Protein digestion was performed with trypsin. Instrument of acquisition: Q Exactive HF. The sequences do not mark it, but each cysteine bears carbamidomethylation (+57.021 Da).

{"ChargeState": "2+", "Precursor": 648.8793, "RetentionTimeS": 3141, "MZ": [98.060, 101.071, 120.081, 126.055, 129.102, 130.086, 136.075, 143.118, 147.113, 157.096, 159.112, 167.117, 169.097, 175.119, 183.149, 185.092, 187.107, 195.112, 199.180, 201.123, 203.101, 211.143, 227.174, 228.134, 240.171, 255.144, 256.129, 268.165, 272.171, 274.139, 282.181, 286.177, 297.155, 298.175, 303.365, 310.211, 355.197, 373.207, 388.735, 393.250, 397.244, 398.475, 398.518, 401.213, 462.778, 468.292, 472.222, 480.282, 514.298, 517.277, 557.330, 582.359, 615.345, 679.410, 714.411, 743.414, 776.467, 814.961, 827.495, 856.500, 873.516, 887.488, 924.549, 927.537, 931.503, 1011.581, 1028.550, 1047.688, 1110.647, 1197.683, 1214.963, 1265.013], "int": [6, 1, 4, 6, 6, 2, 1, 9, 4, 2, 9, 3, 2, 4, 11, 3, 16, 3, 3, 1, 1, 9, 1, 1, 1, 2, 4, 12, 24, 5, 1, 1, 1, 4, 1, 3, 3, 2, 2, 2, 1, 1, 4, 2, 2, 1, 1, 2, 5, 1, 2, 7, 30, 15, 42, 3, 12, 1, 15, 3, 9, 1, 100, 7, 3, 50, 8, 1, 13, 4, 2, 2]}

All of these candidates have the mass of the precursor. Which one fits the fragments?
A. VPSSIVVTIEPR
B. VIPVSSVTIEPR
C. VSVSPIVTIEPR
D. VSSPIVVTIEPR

C (VSVSPIVTIEPR).

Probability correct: 0.99
What each peak is:
m/z 157.096: SP-CO internal
m/z 159.112: a2
m/z 169.097: b2-H2O
m/z 175.119: y1
m/z 183.149: PI-CO internal
m/z 185.092: SP internal
m/z 187.107: b2
m/z 201.123: VT internal
m/z 211.143: PI internal
m/z 255.144: y2-NH3
m/z 256.129: SVS-H2O internal
m/z 268.165: b3-H2O
m/z 272.171: y2
m/z 274.139: SVS internal
m/z 286.177: b3
m/z 298.175: SPI internal
m/z 310.211: PIV internal
m/z 355.197: b4-H2O
m/z 373.207: b4
m/z 397.244: VSPI internal
m/z 401.213: y3
m/z 462.778: y8 2+
m/z 514.298: y4
m/z 615.345: y5
m/z 714.411: y6
m/z 827.495: y7
m/z 924.549: y8
m/z 1011.581: y9
m/z 1110.647: y10
m/z 1197.683: y11